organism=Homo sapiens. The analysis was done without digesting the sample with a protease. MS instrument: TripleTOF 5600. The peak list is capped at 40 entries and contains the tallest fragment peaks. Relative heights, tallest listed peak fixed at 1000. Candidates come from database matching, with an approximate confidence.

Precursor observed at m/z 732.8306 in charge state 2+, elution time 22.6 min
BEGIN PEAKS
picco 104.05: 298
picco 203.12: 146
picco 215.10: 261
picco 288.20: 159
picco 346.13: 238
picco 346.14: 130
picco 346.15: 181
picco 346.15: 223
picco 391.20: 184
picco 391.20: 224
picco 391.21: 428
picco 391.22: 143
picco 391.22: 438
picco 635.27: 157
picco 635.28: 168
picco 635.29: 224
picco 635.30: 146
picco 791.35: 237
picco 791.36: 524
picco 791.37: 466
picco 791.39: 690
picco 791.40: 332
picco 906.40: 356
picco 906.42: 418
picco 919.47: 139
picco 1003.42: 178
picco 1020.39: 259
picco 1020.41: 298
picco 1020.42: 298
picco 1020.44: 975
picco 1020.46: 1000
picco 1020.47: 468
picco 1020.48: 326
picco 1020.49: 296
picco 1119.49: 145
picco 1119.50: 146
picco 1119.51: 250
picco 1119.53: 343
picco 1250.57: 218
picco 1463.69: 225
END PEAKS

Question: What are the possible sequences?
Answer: VDMVNDGVEDLRC
Certainty: confident

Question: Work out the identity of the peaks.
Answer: {"imm. M": 104.05, "b2": 215.10, "b3": 346.14, "y3": 391.21, "y5": 635.28, "y7": 791.37, "y8": 906.40, "y9-NH3": 1003.42, "y9": 1020.44, "y10": 1119.51}

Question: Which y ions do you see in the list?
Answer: y3, y5, y7, y8, y9 and y10.

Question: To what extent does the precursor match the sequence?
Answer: By calculation the m/z is 732.8265, which means an error of +5.6 ppm.